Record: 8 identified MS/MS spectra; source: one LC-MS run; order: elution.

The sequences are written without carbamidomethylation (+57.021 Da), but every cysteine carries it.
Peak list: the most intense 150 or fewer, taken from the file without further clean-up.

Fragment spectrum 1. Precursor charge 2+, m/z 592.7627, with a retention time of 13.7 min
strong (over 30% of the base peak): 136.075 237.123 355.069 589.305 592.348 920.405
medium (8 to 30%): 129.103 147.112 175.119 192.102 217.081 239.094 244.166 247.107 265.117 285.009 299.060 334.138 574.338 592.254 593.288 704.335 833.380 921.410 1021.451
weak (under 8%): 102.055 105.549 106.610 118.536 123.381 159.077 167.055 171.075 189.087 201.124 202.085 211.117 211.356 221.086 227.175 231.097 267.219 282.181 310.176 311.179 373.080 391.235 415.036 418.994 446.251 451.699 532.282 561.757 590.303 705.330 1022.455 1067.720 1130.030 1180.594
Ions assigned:
| m/z | ion |
|---|---|
| 175.119 | y1 +R |
| 532.282 | y5 |
| 589.305 | y6 +G |
| 704.335 | y7 +D |
| 833.380 | y8 +E |
| 920.405 | y9 +S |
| 1021.451 | y10 +T |
| 265.117 | b2 +YT |
| 451.699 | y9-H2O^2+ |
| 247.107 | b2-H2O |
| 334.138 | b3-H2O |
| 237.123 | a2 |
| 171.075 | int. TS-H2O |
| 189.087 | int. TS |
| 217.081 | int. SE |
| 102.055 | immonium E |
| 136.075 | immonium Y |
| 590.303 | y6 iso1 |
| 921.410 | y9 iso1 |
| 1022.455 | y10 iso1 |
Peptide call: YTSEDGGSNVR
Match probability: 99%
Mass error: +0.3 ppm
Share of listed intensity explained: 45%
Protein's organism: Marchantia polymorpha
Residues the ladder does not order: G7-V10

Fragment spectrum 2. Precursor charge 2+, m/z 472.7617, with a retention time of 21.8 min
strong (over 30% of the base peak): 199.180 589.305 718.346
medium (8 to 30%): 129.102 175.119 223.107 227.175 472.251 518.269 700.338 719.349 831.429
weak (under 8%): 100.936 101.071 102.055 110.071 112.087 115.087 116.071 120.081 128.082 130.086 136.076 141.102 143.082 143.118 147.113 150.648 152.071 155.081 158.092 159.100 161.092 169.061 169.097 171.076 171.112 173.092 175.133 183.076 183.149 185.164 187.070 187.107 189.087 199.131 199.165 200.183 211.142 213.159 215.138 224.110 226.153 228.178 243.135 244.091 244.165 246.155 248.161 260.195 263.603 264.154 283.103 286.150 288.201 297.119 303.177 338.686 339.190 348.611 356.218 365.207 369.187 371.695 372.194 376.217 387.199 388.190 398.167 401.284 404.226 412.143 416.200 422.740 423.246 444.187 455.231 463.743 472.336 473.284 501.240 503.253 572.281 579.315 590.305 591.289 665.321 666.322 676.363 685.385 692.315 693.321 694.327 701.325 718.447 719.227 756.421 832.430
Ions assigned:
| m/z | ion |
|---|---|
| 175.119 | y1 +R |
| 303.177 | y2 +Q |
| 404.226 | y3 +T |
| 518.269 | y4 +N |
| 589.305 | y5 +A |
| 718.346 | y6 +E |
| 831.429 | y7 +L |
| 227.175 | b2 +LL |
| 356.218 | b3 +E |
| 158.092 | y1-NH3 |
| 286.150 | y2-NH3 |
| 387.199 | y3-NH3 |
| 501.240 | y4-NH3 |
| 572.281 | y5-NH3 |
| 700.338 | y6-H2O |
| 701.325 | y6-NH3 |
| 199.180 | a2 |
| 215.138 | int. LE-CO |
| 243.135 | int. LE |
| 101.071 | immonium Q |
| 102.055 | immonium E |
| 112.087 | immonium R-NH3 |
| 200.183 | a2 iso1 |
| 228.178 | b2 iso1 |
| 590.305 | y5 iso1 |
| 719.349 | y6 iso1 |
| 832.430 | y7 iso1 |
Peptide call: LLEANTQR
Match probability: 99%
Mass error: +0.2 ppm
Share of listed intensity explained: 62%
Protein's organism: Marchantia polymorpha
Residues the ladder does not order: none

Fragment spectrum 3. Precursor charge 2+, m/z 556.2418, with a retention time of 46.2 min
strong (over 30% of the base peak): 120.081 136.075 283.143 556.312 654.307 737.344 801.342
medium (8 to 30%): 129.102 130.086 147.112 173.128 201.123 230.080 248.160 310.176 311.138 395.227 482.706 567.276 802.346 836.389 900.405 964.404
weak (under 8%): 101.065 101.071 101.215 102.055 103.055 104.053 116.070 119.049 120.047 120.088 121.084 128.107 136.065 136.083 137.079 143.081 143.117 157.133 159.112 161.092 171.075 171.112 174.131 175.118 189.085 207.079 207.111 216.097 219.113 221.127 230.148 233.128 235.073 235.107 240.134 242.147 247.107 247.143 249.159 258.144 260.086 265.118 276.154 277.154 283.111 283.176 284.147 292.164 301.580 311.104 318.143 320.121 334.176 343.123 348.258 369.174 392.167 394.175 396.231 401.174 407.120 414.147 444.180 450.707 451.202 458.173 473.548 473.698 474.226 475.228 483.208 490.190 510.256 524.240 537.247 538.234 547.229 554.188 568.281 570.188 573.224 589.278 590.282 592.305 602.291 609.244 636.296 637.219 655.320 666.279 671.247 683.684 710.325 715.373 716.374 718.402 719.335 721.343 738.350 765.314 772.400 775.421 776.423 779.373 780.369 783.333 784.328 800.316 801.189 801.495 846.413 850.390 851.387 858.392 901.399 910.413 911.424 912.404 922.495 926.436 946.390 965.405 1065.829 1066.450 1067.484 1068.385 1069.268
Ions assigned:
| m/z | ion |
|---|---|
| 147.112 | y1 +K |
| 248.160 | y2 +T |
| 395.227 | y3 +F |
| 510.256 | y4 +D |
| 567.276 | y5 +G |
| 654.307 | y6 +S |
| 801.342 | y7 +M(+15.99) |
| 401.174 | y7^2+ |
| 964.404 | y8 +Y |
| 482.706 | y8^2+ |
| 311.138 | b2 +FY |
| 458.173 | b3 +M(+15.99) |
| 129.102 | y1-H2O |
| 130.086 | y1-NH3 |
| 230.148 | y2-H2O |
| 636.296 | y6-H2O |
| 737.344 | y7-CH4SO |
| 783.333 | y7-H2O |
| 369.174 | y7-CH4SO^2+ |
| 392.167 | y7-H2O^2+ |
| 900.405 | y8-CH4SO |
| 946.390 | y8-H2O |
| 450.707 | y8-CH4SO^2+ |
| 473.698 | y8-H2O^2+ |
| 394.175 | b3-CH4SO |
| 283.143 | a2 |
| 524.240 | parent-CH4SO^2+ |
| 547.229 | parent-H2O^2+ |
| 207.079 | int. M(+15.99)S-CO |
| 235.073 | int. M(+15.99)S |
| 260.086 | int. SGD |
| 283.111 | int. YM(+15.99)-CO |
| 311.104 | int. YM(+15.99) |
| 320.121 | int. GDF |
| 407.120 | int. M(+15.99)SGD |
| 104.053 | immonium M |
| 120.081 | immonium F |
| 136.075 | immonium Y |
| 121.084 | immonium F iso1 |
| 137.079 | immonium Y iso1 |
| 284.147 | a2 iso1 |
| 396.231 | y3 iso1 |
| 483.208 | y8^2+ iso1 |
| 568.281 | y5 iso1 |
| 738.350 | y7-CH4SO iso1 |
| 802.346 | y7 iso1 |
| 965.405 | y8 iso1 |
Peptide call: FYM(+15.99)SGDFTK
Match probability: 99%
Mass error: -0.1 ppm
Share of listed intensity explained: 66%
Protein's organism: Marchantia polymorpha
Residues the ladder does not order: none

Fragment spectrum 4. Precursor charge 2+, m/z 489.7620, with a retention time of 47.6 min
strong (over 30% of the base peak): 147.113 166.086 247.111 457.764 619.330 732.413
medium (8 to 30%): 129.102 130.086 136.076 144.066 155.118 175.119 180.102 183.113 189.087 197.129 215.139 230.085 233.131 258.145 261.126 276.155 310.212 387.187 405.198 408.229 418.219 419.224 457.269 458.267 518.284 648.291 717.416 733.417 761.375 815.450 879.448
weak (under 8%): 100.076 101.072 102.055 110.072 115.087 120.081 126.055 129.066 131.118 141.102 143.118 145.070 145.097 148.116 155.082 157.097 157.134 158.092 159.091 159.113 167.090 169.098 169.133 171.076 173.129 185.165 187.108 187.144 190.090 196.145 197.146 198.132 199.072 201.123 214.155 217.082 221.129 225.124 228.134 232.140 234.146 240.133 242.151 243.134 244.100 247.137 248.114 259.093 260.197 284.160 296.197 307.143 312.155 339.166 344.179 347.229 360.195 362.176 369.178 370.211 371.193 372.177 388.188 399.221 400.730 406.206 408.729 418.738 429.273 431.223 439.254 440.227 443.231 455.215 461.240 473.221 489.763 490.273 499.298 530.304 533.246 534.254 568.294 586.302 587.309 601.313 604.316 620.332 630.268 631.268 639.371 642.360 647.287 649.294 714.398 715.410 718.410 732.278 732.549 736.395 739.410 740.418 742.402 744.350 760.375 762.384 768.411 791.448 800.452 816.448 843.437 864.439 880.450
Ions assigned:
| m/z | ion |
|---|---|
| 147.113 | y1 +K |
| 276.155 | y2 +E |
| 405.198 | y3 +E |
| 518.284 | y4 +L |
| 619.330 | y5 +T |
| 732.413 | y6 +L |
| 879.448 | y7 +M(+15.99) |
| 440.227 | y7^2+ |
| 247.111 | b2 +VM(+15.99) |
| 360.195 | b3 +L |
| 461.240 | b4 +T |
| 129.102 | y1-H2O |
| 130.086 | y1-NH3 |
| 258.145 | y2-H2O |
| 387.187 | y3-H2O |
| 601.313 | y5-H2O |
| 714.398 | y6-H2O |
| 815.450 | y7-CH4SO |
| 408.229 | y7-CH4SO^2+ |
| 431.223 | y7-H2O^2+ |
| 183.113 | b2-CH4SO |
| 296.197 | b3-CH4SO |
| 443.231 | b4-H2O |
| 639.371 | b6-CH4SO |
| 768.411 | b7-CH4SO |
| 457.764 | parent-CH4SO^2+ |
| 489.763 | parent^2+ |
| 344.179 | int. TLE |
| 362.176 | int. M(+15.99)LT |
| 372.177 | int. LEE |
| 473.221 | int. TLEE |
| 102.055 | immonium E |
| 148.116 | y1 iso1 |
| 248.114 | b2 iso1 |
| 388.188 | y3-H2O iso1 |
| 408.729 | y7-CH4SO^2+ iso1 |
| 458.267 | parent-CH4SO^2+ iso1 |
| 620.332 | y5 iso1 |
| 733.417 | y6 iso1 |
| 816.448 | y7-CH4SO iso1 |
| 880.450 | y7 iso1 |
Peptide call: VM(+15.99)LTLEEK
Match probability: 99%
Mass error: -0.9 ppm
Share of listed intensity explained: 48%
Protein's organism: Marchantia polymorpha
Residues the ladder does not order: none

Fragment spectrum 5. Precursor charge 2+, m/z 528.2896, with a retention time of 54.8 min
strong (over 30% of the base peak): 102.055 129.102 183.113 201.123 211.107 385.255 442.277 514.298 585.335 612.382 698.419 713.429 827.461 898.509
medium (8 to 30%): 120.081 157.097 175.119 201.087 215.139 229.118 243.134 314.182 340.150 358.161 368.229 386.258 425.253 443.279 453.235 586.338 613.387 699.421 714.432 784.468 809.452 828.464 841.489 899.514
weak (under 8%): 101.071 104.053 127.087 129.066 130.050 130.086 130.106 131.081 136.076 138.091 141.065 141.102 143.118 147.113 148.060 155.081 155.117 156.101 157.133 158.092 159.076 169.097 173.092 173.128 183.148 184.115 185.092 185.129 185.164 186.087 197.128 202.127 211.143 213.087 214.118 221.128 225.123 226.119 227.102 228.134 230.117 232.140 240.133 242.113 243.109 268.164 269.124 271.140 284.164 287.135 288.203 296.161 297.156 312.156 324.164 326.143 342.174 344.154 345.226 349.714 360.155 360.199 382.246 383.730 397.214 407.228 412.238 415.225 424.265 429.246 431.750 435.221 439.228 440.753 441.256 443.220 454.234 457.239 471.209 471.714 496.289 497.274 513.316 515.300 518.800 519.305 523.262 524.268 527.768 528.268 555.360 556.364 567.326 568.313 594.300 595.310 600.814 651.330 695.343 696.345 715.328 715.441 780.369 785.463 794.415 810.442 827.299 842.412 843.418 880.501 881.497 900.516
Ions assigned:
| m/z | ion |
|---|---|
| 175.119 | y1 +R |
| 288.203 | y2 +I |
| 385.255 | y3 +P |
| 514.298 | y4 +E |
| 585.335 | y5 +A |
| 698.419 | y6 +L |
| 349.714 | y6^2+ |
| 827.461 | y7 +E |
| 229.118 | b2 +EV |
| 358.161 | b3 +E |
| 158.092 | y1-NH3 |
| 368.229 | y3-NH3 |
| 496.289 | y4-H2O |
| 497.274 | y4-NH3 |
| 567.326 | y5-H2O |
| 568.313 | y5-NH3 |
| 284.164 | y5-H2O^2+ |
| 809.452 | y7-H2O |
| 810.442 | y7-NH3 |
| 211.107 | b2-H2O |
| 340.150 | b3-H2O |
| 453.235 | b4-H2O |
| 524.268 | b5-H2O |
| 102.055 | a1 |
| 201.123 | a2 |
| 157.133 | int. LA-CO |
| 173.092 | int. AE-CO |
| 183.148 | int. PI-CO |
| 185.129 | int. LA |
| 201.087 | int. AE |
| 211.143 | int. PI |
| 215.139 | int. EL-CO |
| 225.123 | int. EL-H2O |
| 227.102 | int. EP |
| 243.134 | int. EL |
| 202.127 | a2 iso1 |
| 386.258 | y3 iso1 |
| 454.234 | b4-H2O iso1 |
| 515.300 | y4 iso1 |
| 586.338 | y5 iso1 |
| 699.421 | y6 iso1 |
| 828.464 | y7 iso1 |
Peptide call: EVELAEPIR
Match probability: 99%
Mass error: -1.2 ppm
Share of listed intensity explained: 53%
Protein's organism: Marchantia polymorpha
Residues the ladder does not order: E1-V2

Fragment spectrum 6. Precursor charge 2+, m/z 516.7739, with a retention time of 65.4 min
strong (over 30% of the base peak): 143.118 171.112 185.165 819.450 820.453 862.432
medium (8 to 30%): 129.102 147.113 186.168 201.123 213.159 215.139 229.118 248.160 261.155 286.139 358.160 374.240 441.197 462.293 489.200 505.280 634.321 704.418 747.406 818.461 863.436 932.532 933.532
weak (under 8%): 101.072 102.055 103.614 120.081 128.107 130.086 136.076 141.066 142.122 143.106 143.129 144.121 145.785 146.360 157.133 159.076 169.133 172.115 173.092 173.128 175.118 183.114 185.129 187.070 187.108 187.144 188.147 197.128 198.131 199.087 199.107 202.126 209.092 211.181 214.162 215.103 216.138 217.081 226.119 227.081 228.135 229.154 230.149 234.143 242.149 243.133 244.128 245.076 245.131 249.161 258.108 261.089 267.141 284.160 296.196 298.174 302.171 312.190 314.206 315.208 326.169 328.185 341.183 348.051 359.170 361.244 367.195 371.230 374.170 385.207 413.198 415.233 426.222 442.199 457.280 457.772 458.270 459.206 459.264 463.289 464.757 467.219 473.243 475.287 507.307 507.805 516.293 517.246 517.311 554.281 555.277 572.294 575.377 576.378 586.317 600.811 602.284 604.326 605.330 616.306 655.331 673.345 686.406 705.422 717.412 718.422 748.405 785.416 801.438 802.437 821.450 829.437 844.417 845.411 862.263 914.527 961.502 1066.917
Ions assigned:
| m/z | ion |
|---|---|
| 147.113 | y1 +K |
| 261.155 | y2 +N |
| 374.240 | y3 +L |
| 505.280 | y4 +M |
| 634.321 | y5 +E |
| 747.406 | y6 +L |
| 862.432 | y7 +D |
| 961.502 | y8 +V |
| 171.112 | b2 +AV |
| 286.139 | b3 +D |
| 129.102 | y1-H2O |
| 130.086 | y1-NH3 |
| 244.128 | y2-NH3 |
| 616.306 | y5-H2O |
| 844.417 | y7-H2O |
| 845.411 | y7-NH3 |
| 143.118 | a2 |
| 328.185 | int. VDL |
| 358.160 | int. DLE |
| 489.200 | int. DLEM |
| 102.055 | immonium E |
| 144.121 | a2 iso1 |
| 172.115 | b2 iso1 |
| 748.405 | y6 iso1 |
| 863.436 | y7 iso1 |
Peptide call: AVDLEMLNK
Match probability: 99%
Mass error: +1.1 ppm
Share of listed intensity explained: 36%
Protein's organism: Marchantia polymorpha
Residues the ladder does not order: none

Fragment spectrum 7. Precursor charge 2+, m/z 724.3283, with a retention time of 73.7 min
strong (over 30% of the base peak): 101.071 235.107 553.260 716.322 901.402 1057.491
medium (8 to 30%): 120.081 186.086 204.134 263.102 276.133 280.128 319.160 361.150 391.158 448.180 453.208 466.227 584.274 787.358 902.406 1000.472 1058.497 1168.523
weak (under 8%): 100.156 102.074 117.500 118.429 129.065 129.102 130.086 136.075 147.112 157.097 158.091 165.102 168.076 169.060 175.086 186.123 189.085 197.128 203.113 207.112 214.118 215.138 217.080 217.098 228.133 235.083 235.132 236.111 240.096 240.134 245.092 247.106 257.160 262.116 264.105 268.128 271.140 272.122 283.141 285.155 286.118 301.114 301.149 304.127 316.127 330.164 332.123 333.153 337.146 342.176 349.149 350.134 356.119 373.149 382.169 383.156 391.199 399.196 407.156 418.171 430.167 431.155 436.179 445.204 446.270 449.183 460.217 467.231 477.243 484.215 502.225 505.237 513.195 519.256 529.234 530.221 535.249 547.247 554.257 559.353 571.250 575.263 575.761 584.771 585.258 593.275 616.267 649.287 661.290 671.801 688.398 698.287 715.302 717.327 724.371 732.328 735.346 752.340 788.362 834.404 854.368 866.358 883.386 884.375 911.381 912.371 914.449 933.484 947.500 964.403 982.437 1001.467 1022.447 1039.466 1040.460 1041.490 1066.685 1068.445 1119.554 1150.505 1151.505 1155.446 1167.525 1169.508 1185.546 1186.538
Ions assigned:
| m/z | ion |
|---|---|
| 147.112 | y1 +K |
| 204.134 | y2 +G |
| 319.160 | y3 +D |
| 466.227 | y4 +F |
| 553.260 | y5 +S |
| 716.322 | y6 +Y |
| 787.358 | y7 +A |
| 901.402 | y8 +N |
| 1000.472 | y9 +V |
| 1057.491 | y10 +G |
| 1185.546 | y11 +Q |
| 593.275 | y11^2+ |
| 263.102 | b2 +DF |
| 391.158 | b3 +Q |
| 448.180 | b4 +G |
| 547.247 | b5 +V |
| 661.290 | b6 +N |
| 732.328 | b7 +A |
| 129.102 | y1-H2O |
| 130.086 | y1-NH3 |
| 186.123 | y2-H2O |
| 301.149 | y3-H2O |
| 535.249 | y5-H2O |
| 883.386 | y8-H2O |
| 884.375 | y8-NH3 |
| 1040.460 | y10-NH3 |
| 1168.523 | y11-NH3 |
| 584.274 | y11-H2O^2+ |
| 245.092 | b2-H2O |
| 373.149 | b3-H2O |
| 430.167 | b4-H2O |
| 431.155 | b4-NH3 |
| 529.234 | b5-H2O |
| 530.221 | b5-NH3 |
| 715.302 | b7-NH3 |
| 964.403 | b9-H2O |
| 235.107 | a2 |
| 519.256 | a5 |
| 157.097 | int. GV |
| 158.091 | int. QG-CO |
| 186.086 | int. QG |
| 214.118 | int. VN |
| 271.140 | int. GVN |
| 276.133 | int. FQ |
| 285.155 | int. QGV |
| 332.123 | int. SFD-H2O |
| 333.153 | int. FQG |
| 342.176 | int. GVNA |
| 349.149 | int. NAY |
| 350.134 | int. SFD |
| 399.196 | int. QGVN |
| 407.156 | int. SFDG |
| 436.179 | int. NAYS |
| 513.195 | int. YSFD |
| 101.071 | immonium Q |
| 120.081 | immonium F |
| 136.075 | immonium Y |
| 102.074 | immonium Q iso1 |
| 236.111 | a2 iso1 |
| 264.105 | b2 iso1 |
| 449.183 | b4 iso1 |
| 467.231 | y4 iso1 |
| 584.771 | y11-H2O^2+ iso1 |
| 717.327 | y6 iso1 |
| 788.362 | y7 iso1 |
| 902.406 | y8 iso1 |
| 1001.467 | y9 iso1 |
| 1058.497 | y10 iso1 |
Peptide call: DFQGVNAYSFDGK
Match probability: 99%
Mass error: +0.3 ppm
Share of listed intensity explained: 78%
Protein's organism: Marchantia polymorpha
Residues the ladder does not order: D1-F2

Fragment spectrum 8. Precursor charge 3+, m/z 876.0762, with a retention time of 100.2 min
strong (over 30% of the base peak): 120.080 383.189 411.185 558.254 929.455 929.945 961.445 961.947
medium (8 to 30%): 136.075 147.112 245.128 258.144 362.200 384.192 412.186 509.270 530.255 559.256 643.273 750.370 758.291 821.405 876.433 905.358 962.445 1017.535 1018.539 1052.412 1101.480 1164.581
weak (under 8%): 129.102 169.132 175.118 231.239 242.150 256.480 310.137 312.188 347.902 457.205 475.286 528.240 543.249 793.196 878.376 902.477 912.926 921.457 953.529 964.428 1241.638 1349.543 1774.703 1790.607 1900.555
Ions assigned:
| m/z | ion |
|---|---|
| 147.112 | y1 +K |
| 362.200 | y3 +SQ |
| 475.286 | y4 +I |
| 750.370 | y6 +M(+15.99)Q |
| 821.405 | y7 +A |
| 1017.535 | y9 +PV |
| 509.270 | y9^2+ |
| 1164.581 | y10 +F |
| 912.926 | y16^2+ |
| 961.445 | y17^2+ +P |
| 411.185 | b4 |
| 558.254 | b5 +F |
| 129.102 | y1-H2O |
| 258.144 | y2-NH3 |
| 902.477 | y8-H2O |
| 953.529 | y9-CH4SO |
| 383.189 | a4 |
| 530.255 | a5 |
| 242.150 | int. QI |
| 245.128 | int. FP |
| 310.137 | int. PPD |
| 457.205 | int. FPPD |
| 528.240 | int. PPDFA |
| 643.273 | int. PPDFAD |
| 120.080 | immonium F |
| 384.192 | a4 iso1 |
| 412.186 | b4 iso1 |
| 559.256 | b5 iso1 |
| 961.947 | y17^2+ iso1 |
| 962.445 | y17^2+ iso2 |
| 1018.539 | y9 iso1 |
Peptide call: (-17.03)-QADLFFPPDFADDFPVAM(+15.99)QISQK
Match probability: 90%
Mass error: -1.1 ppm
Share of listed intensity explained: 72%
Protein's organism: Marchantia polymorpha
Residues the ladder does not order: Q1-L4, P8-D13, P15-V16, M18-Q19, S21-Q22

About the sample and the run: Organism(s): Marchantia polymorpha. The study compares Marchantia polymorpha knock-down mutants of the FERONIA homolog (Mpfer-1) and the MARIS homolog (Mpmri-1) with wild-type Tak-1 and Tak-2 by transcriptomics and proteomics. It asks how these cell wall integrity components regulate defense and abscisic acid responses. Experimental condition: run type: fraction series; material: thallus with rhizoids; pooled conditions: Tak-1, Tak-2, Mpfer-1, Mpmri-1; extract: strong cation exchange fractionation; fraction: SCX fraction 5. Digestion enzyme: trypsin. The mass spectrometer used was Q Exactive Plus, with HCD as the fragmentation method.